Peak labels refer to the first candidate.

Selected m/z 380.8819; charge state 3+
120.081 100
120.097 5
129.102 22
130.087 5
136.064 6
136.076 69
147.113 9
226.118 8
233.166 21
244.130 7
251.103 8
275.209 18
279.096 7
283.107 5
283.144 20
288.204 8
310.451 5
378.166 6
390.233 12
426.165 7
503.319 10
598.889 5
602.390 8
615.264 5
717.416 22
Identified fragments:
147.113: y1
275.209: y2
390.233: y3
503.319: y4
602.390: y5
717.416: y6
129.102: y1-H2O
130.087: y1-NH3
233.166: a2
244.130: DK internal
251.103: YD-CO internal
279.096: YD internal
378.166: YDV internal
426.165: FYD internal
120.081: imm F
136.076: imm Y
Candidate: LFYDVLDKK (prob. 0.99)
Elemental formula: C55H85N11O15
Theoretical neutral mass: 1139.6227 Da
Error: +1.1 ppm
Explained intensity: 83%
Bonds covered: 6 of 8
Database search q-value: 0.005
Precursor neutral mass: 1139.624 Da
Order not fixed by the main ion series: L1-Y3

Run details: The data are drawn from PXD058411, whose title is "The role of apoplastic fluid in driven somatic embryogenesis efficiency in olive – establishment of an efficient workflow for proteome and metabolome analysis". Organism(s): Olea europaea subsp. europaea. The protease here was trypsin. Measurements were performed with Orbitrap Exploris 240 as the instrument.